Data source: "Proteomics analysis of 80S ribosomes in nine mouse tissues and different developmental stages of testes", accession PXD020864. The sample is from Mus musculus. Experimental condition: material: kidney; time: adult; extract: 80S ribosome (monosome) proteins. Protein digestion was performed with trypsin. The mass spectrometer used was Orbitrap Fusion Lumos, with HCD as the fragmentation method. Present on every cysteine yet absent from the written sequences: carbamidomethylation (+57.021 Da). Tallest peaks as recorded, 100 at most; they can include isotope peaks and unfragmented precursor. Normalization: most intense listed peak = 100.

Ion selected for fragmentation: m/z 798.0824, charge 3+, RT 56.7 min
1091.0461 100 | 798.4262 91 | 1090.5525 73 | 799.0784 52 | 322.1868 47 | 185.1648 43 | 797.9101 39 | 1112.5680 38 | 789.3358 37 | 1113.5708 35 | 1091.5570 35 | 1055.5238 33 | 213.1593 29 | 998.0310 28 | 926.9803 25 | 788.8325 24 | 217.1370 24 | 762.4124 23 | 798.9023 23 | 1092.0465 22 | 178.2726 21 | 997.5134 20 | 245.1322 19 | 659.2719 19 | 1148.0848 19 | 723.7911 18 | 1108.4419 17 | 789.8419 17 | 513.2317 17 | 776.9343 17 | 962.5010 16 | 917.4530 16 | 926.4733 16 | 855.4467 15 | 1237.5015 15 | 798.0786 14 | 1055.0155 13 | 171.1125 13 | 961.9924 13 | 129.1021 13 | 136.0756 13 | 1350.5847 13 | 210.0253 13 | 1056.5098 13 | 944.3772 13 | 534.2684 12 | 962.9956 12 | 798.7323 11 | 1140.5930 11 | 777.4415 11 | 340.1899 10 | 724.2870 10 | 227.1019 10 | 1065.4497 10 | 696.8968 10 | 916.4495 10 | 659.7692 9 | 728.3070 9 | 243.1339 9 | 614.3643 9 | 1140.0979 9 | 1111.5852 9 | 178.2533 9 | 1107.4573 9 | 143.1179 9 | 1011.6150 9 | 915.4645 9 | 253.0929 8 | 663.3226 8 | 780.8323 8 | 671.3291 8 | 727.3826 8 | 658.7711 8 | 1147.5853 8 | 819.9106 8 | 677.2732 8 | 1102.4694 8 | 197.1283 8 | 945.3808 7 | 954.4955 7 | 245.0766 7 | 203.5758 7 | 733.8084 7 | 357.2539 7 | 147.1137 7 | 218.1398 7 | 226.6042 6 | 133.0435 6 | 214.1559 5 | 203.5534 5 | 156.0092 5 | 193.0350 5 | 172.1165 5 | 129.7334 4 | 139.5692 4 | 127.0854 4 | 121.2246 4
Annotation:
mz,ion
185.1648,a2
213.1593,b2
322.1868,y2
534.2684,y4
663.3226,b13++
671.3291,y5
762.4124,y13++
798.0786,prec+++
819.9106,y14++
855.4467,y7
917.4530,y16-H2O++
926.4733,b10
961.9924,y17++
962.5010,y17++ iso1
962.9956,y17++ iso2
997.5134,y18++
1055.0155,y19++
1055.5238,y19++ iso1
1090.5525,y20++
1091.0461,y20++ iso1
1091.5570,y20++ iso2
1140.0979,y21++
1140.5930,y21++ iso1
Top candidate: IVADAANVDGRENLVAIHPDFR
Assignment confidence: 0.99
Other contenders: nothing close
PTMs: none; Formula: C104H166N32O33; Explained intensity: 35%; Observed mass: 2391.225 Da; Residues the ladder does not order: A6-V8, R11-N13, L14-V15, A16-I17, P19-D20, F21-R22